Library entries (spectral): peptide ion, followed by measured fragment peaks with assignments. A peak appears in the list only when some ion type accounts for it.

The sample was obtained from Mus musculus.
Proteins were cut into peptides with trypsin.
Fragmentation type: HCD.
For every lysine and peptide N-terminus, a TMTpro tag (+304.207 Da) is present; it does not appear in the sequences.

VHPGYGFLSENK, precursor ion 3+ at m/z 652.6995
110.071 = 15.5 (Imm-H)
120.081 = 11.0 (Imm-F)
136.076 = 18.4 (Imm-Y)
155.081 = 12.8 (internal PG)
217.082 = 4.4 (internal SE)
271.175 = 15.8 (b_2(2+))
305.214 = 16.7 (cleaved tag)
318.145 = 6.7 (internal PGY)
319.701 = 3.8 (b_3(2+))
348.212 = 35.3 (b_4(2+))
375.166 = 12.8 (internal PGYG)
376.288 = 15.7 (a_1)
404.283 = 58.2 (b_1)
429.744 = 15.0 (b_5(2+))
451.320 = 27.3 (y_1)
458.254 = 63.9 (b_6(2+))
513.348 = 20.5 (a_2)
522.234 = 8.0 (internal PGYGF)
531.789 = 28.6 (b_7(2+))
541.343 = 100.0 (b_2)
548.336 = 3.6 (y_2-NH3)
565.364 = 32.1 (y_2)
588.330 = 6.7 (b_8(2+))
622.841 = 6.8 (b_9-H2O(2+))
635.319 = 3.4 (internal PGYGFL)
676.396 = 4.8 (y_3-H2O)
694.406 = 20.3 (y_3)
708.378 = 4.7 (y_10(2+))
708.880 = 6.1 (y_10(2+)+i)
763.428 = 4.4 (y_4-H2O)
764.412 = 4.8 (y_4-NH3)
781.438 = 57.4 (y_4)
894.522 = 20.0 (y_5)
915.503 = 5.0 (b_6)
1034.577 = 4.4 (a_7)
1041.593 = 3.9 (y_6)
1062.568 = 3.0 (b_7)
1098.613 = 8.1 (y_7)
Match confidence: confident

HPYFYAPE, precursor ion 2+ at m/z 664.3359
110.071 = 8.9 (Imm-H)
120.081 = 6.2 (Imm-F)
136.076 = 35.7 (Imm-Y)
141.102 = 2.9 (internal AP-CO)
148.060 = 3.5 (y_1)
169.097 = 4.7 (internal AP)
233.128 = 9.5 (internal PY-CO)
245.113 = 100.0 (y_2)
261.123 = 11.3 (internal PY)
283.144 = 3.3 (internal YF-CO)
305.213 = 7.0 (cleaved tag)
311.139 = 3.1 (internal YF)
316.150 = 6.8 (y_3)
408.192 = 7.9 (internal PYF)
414.278 = 20.6 (a_1)
425.232 = 45.6 (b_4(2+))
442.273 = 93.8 (b_1)
506.763 = 4.9 (b_5(2+))
539.327 = 3.1 (b_2)
674.394 = 6.0 (a_3)
702.389 = 11.9 (b_3)
821.463 = 8.8 (a_4)
849.457 = 16.7 (b_4)
984.526 = 6.4 (a_5)
1012.521 = 11.3 (b_5)
1083.558 = 5.0 (b_6)
Match confidence: confident